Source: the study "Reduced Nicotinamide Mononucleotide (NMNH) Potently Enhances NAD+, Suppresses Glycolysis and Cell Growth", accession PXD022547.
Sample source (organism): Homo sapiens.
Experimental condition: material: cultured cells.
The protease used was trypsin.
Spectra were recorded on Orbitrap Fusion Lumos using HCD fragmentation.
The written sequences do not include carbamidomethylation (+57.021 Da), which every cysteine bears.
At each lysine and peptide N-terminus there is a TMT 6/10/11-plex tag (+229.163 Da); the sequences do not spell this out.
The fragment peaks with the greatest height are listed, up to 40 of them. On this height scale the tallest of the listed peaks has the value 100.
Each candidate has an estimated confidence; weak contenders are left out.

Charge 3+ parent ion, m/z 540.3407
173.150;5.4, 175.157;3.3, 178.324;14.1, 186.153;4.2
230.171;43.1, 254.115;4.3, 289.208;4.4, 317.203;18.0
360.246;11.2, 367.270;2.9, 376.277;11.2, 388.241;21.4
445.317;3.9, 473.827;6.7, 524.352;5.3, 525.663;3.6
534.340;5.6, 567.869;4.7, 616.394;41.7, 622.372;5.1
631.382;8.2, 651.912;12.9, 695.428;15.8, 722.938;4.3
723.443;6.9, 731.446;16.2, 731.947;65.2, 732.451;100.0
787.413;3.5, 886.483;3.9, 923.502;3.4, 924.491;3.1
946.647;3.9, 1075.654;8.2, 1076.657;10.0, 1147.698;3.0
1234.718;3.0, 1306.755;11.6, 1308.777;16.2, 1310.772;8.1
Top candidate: SAPSTGGVKK (confidence 0.99)
Mods: only the fixed ones | Formula: C63[13C]12H130N15[15N]3O20 | Theoretical neutral mass: 1618.0022 Da | Share of listed intensity explained: 40% | Cleavages seen: 9 of 9 | From protein: Histone H3.3 (H3-3A, P84243) | Position in protein: 29-38 | Taxon: Homo sapiens | Measured neutral mass: 1618.000 Da | Residues the ladder does not order: none
Fragment assignments:
ion	m/z
cleaved tag	230.17
y8 2+	616.39
b2	388.24
b1	317.20
y9 2+	651.91
a2	360.25
y1	376.28
y5 2+	473.83
p-H2O 3+	534.34
y6 2+	524.35
b9 2+	622.37
y7 2+	567.87
a1	289.21
y5	946.65
y4 2+	445.32
b8	886.48
b7	787.41
y2 2+	367.27